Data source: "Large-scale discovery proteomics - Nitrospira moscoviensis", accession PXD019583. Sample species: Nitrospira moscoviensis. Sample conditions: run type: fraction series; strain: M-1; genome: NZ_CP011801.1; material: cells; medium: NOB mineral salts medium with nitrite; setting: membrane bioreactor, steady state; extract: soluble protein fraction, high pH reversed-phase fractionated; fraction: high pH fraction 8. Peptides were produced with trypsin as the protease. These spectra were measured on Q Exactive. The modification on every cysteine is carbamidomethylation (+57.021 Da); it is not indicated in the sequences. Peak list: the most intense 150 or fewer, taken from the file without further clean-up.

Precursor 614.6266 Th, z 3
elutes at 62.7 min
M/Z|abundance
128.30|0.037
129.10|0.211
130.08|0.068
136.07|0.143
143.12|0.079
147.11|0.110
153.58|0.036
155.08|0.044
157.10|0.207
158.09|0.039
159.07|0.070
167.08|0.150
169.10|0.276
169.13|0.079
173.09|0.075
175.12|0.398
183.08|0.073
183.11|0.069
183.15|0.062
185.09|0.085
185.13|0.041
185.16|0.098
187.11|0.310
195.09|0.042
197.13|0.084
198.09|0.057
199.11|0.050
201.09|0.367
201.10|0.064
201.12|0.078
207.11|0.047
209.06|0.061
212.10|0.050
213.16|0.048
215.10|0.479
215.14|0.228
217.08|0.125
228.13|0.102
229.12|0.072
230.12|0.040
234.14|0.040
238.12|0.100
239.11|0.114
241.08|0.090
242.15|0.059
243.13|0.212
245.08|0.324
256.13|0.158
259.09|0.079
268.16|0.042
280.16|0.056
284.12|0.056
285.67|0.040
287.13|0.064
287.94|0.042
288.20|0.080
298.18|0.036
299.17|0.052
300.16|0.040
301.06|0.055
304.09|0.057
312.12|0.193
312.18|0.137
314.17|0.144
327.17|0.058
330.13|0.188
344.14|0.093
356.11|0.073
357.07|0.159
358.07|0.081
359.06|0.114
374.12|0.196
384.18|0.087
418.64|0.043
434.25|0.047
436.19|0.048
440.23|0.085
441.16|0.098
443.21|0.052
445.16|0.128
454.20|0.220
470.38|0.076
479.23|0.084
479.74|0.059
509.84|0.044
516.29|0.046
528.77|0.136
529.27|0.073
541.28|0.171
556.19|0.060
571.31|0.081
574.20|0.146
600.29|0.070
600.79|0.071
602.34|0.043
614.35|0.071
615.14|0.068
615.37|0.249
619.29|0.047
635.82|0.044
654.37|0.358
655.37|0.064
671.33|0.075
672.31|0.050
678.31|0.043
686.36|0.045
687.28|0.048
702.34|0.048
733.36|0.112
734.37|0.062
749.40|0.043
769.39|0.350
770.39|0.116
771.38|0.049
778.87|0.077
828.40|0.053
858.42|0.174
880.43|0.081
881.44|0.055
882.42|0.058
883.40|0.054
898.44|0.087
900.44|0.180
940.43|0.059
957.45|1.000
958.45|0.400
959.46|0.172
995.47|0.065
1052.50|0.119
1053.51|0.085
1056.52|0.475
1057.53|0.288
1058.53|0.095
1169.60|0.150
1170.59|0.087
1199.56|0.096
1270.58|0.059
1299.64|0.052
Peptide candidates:
- VDEEAEIVGMDLTQHR | very strong, 99%
Modified residues: none; Chemical formula: C76H124N22O29S; Error: -2.5 ppm; Cleavages seen: 12 of 15; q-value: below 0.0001; Protein: Ammonium transporter Amt (amtB, A0A0K2G9R0); Protein positions: 366-381; Measured neutral mass: 1840.858 Da
Peak labels: 158.09: y1-NH3, 175.12: y1, 187.11: a2, 215.10: b2, 304.09: int. GMD, 312.12: int. EEA-H2O, 312.18: y2, 314.17: int. AEI, 330.13: int. EEA, 344.14: b3, 356.11: int. DEE-H2O, 374.12: int. DEE, 440.23: y3, 443.21: int. EAEI, 445.16: int. DEEA, 479.23: y8 2+, 479.74: y8 2+ iso1, 528.77: y9 2+, 529.27: y9 2+ iso1, 541.28: y4, 654.37: y5, 655.37: y5 iso1, 769.39: y6, 770.39: y6 iso1, 882.42: y7-H2O, 883.40: y7-NH3, 900.44: y7, 940.43: y8-NH3, 957.45: y8, 958.45: y8 iso1, 959.46: y8 iso2, 1056.52: y9, 1057.53: y9 iso1, 1058.53: y9 iso2, 1169.60: y10
Likely interfering peptide: THTNPLSFMPSAAGVGSAAAFGHSAEHMKR, 5+, precursor 614.30. Ions: 239.11: b2, 434.25: y3, 454.20: b4, 571.31: y4, 858.42: y7, 898.44: b8, 1052.50: y9